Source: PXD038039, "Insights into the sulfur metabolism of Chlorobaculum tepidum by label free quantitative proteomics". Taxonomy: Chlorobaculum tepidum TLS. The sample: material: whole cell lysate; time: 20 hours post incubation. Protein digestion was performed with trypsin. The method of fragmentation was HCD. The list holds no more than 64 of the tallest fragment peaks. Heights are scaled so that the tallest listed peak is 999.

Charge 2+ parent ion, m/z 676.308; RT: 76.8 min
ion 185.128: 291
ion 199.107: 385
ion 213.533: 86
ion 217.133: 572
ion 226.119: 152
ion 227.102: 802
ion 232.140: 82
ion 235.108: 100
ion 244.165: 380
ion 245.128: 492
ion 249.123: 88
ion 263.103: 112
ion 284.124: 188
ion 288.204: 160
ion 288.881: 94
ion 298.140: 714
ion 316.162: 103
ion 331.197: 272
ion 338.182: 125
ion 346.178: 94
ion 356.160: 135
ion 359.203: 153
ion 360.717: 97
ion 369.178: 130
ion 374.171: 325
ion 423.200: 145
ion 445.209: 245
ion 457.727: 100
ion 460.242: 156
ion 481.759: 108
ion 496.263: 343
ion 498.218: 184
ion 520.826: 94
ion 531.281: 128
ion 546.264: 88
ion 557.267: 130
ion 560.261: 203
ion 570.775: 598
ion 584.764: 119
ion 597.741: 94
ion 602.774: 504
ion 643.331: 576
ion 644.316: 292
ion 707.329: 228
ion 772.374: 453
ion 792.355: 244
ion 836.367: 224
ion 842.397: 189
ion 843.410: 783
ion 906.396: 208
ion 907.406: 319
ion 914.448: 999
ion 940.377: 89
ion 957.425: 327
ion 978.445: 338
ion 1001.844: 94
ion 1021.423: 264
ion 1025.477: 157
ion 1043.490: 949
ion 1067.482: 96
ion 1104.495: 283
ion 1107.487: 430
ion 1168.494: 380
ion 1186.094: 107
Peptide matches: {"FPEAAEFHTM(+15.99)R": 0.99}
Modifications: oxidation on M10
Theoretical neutral mass: 1350.6027 Da
Intensity explained: 60%
Cleavages seen: 8 of 10
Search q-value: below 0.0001
Species: Chlorobaculum tepidum
Measured neutral mass: 1350.601 Da
Order taken from the database: T9-R11
Fragment annotation:
ion 185.128: 291 unknown
ion 199.107: 385 unknown
ion 213.533: 86 unknown
ion 217.133: 572 a_2
ion 226.119: 152 unknown
ion 227.102: 802 unknown
ion 232.140: 82 unknown
ion 235.108: 100 unknown
ion 244.165: 380 unknown
ion 245.128: 492 b_2
ion 249.123: 88 unknown
ion 263.103: 112 unknown
ion 284.124: 188 unknown
ion 288.204: 160 unknown
ion 288.881: 94 unknown
ion 298.140: 714 PEA internal
ion 316.162: 103 unknown
ion 331.197: 272 unknown
ion 338.182: 125 unknown
ion 346.178: 94 a_3
ion 356.160: 135 b_3-H2O
ion 359.203: 153 y_3-CH4SO
ion 360.717: 97 unknown
ion 369.178: 130 PEAA internal
ion 374.171: 325 b_3
ion 423.200: 145 y_3
ion 445.209: 245 b_4
ion 457.727: 100 unknown
ion 460.242: 156 unknown
ion 481.759: 108 unknown
ion 496.263: 343 y_4-CH4SO
ion 498.218: 184 PEAAE internal
ion 520.826: 94 unknown
ion 531.281: 128 unknown
ion 546.264: 88 unknown
ion 557.267: 130 unknown
ion 560.261: 203 y_4
ion 570.775: 598 y_10-CH4SO 2+
ion 584.764: 119 unknown
ion 597.741: 94 unknown
ion 602.774: 504 y_10 2+
ion 643.331: 576 y_5-CH4SO
ion 644.316: 292 unknown
ion 707.329: 228 y_5
ion 772.374: 453 y_6-CH4SO
ion 792.355: 244 b_7
ion 836.367: 224 y_6
ion 842.397: 189 unknown
ion 843.410: 783 y_7-CH4SO
ion 906.396: 208 unknown
ion 907.406: 319 y_7
ion 914.448: 999 y_8-CH4SO
ion 940.377: 89 unknown
ion 957.425: 327 unknown
ion 978.445: 338 y_8
ion 1001.844: 94 unknown
ion 1021.423: 264 unknown
ion 1025.477: 157 unknown
ion 1043.490: 949 y_9-CH4SO
ion 1067.482: 96 unknown
ion 1104.495: 283 unknown
ion 1107.487: 430 y_9
ion 1168.494: 380 unknown
ion 1186.094: 107 unknown
Likely also present: AIFDNM(+15.99)NAESPK/2 at m/z 676.81, with b_2 185.128, y_2 244.165, y_3 331.197, y_4 460.242, y_5 531.281, y_8 906.396, y_9 1021.423, y_10 1168.494